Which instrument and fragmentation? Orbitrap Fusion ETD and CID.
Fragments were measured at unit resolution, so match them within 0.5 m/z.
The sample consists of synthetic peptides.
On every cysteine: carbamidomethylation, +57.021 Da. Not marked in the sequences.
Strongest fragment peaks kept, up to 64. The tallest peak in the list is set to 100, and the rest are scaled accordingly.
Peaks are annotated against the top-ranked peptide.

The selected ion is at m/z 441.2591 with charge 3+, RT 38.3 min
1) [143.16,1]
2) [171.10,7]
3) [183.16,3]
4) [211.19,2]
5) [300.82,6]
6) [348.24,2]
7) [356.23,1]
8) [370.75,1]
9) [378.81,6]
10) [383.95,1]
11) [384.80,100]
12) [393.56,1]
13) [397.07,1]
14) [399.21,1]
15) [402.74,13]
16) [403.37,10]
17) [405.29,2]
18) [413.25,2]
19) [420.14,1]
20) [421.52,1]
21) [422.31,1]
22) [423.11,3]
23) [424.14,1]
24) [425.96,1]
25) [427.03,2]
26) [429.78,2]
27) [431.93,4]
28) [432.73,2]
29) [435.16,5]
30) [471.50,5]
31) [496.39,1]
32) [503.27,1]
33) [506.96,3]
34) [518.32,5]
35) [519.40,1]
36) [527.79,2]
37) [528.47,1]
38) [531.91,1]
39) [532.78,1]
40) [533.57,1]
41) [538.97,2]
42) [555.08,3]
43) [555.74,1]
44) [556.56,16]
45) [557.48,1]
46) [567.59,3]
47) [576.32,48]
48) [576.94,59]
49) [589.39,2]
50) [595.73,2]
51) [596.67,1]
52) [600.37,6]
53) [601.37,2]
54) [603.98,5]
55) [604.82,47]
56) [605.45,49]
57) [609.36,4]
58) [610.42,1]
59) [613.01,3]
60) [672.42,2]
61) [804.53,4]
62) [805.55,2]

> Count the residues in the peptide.
12 residues.

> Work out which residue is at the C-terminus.
Residue: lysine (K).

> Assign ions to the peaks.
171.10  b2
384.80  y10+++
402.74  y7++
471.50  y8++
518.32  b5
519.40  b5 iso1
576.32  y10++
604.82  y11++
804.53  y7
805.55  y7 iso1

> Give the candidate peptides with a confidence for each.
1. LGPLHPSFNLVK	0.99

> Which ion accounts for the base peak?
The peak at m/z 384.80 is assigned to y10+++, which represents the last 10 residues (PLHPSFNLVK), charge 3+.

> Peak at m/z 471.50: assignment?
For m/z 471.50, the assignment is y8++: the last 8 residues (HPSFNLVK), charge 2+.

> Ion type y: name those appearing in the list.
y7, y8, y10 and y11.